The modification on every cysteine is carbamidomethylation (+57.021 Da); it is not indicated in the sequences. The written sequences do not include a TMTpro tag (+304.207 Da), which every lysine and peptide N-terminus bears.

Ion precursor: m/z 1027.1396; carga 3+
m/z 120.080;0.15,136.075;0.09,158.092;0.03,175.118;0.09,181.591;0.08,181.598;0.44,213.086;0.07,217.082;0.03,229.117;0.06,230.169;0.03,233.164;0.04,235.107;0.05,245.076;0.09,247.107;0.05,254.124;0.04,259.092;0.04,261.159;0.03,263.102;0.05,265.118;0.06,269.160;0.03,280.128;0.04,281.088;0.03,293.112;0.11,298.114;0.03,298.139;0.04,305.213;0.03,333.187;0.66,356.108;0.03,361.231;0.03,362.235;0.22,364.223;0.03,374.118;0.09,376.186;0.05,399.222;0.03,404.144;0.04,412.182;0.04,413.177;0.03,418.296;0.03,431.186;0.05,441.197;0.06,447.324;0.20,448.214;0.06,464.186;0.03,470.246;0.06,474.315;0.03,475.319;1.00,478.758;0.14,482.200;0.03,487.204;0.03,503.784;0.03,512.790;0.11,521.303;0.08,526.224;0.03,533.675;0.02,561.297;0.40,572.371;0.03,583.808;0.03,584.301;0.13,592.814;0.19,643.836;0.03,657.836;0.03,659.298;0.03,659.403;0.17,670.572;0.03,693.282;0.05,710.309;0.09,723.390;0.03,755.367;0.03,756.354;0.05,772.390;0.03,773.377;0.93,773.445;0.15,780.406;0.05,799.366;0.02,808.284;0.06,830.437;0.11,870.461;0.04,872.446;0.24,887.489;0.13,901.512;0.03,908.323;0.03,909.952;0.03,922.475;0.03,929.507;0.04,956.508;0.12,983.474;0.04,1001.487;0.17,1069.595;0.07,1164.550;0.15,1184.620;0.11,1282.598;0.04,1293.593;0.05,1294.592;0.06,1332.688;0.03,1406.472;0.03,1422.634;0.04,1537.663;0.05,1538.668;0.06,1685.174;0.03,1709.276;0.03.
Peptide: GLPSNNS(ph)LDFLDEEYEVPDLDGTR
Confidence in the match: 0.99
PTMs: phosphorylation on S7
Elemental formula: C124[13C]7H201N30[15N]2O51P
Mass error: -2.0 ppm
Intensity explained: 71%
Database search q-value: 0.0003
Interpreted peaks:
175.12	y1
333.19	y3
448.21	y4
561.30	y5
773.38	y7
872.45	y8
1001.49	y9
1164.55	y10
1293.59	y11
1422.63	y12
1537.66	y13
362.24	b1
475.32	b2
572.37	b3
659.40	b4
773.45	b5
887.49	b6
1282.60	b9
158.09	y1-NH3
431.19	y4-NH3
659.30	y6-NH3
755.37	y7-H2O
756.35	y7-NH3
983.47	y9-H2O
870.46	b6-NH3
956.51	b7-H3PO4
1069.60	b8-H3PO4
1184.62	b9-H3PO4
447.32	a2
213.09	int. PD
217.08	int. DE-CO
229.12	int. LD
233.16	int. FL-CO
235.11	int. DF-CO
245.08	int. DE
259.09	int. EE
261.16	int. FL
263.10	int. DF
265.12	int. EY-CO
281.09	int. S(ph)L
293.11	int. EY
356.11	int. DEE-H2O
374.12	int. DEE
376.19	int. LDF
413.18	int. PSNN
441.20	int. EVPD
487.20	int. LDEE
120.08	imm F
136.08	imm Y
305.21	whole tag
1294.59	y11 iso1
1538.67	y13 iso1

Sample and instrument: Biological source: Mus musculus. Sample details: strain: Collaborative Cross strains (mixed in multiplex); material: heart; treatment: fasted 6 hours; extract: Fe-NTA phosphopeptide enrichment; multiplexed samples: male and female mice of 58 Collaborative Cross strains plus pooled reference. Protein digestion was performed with trypsin. Note that fragmentation was by HCD.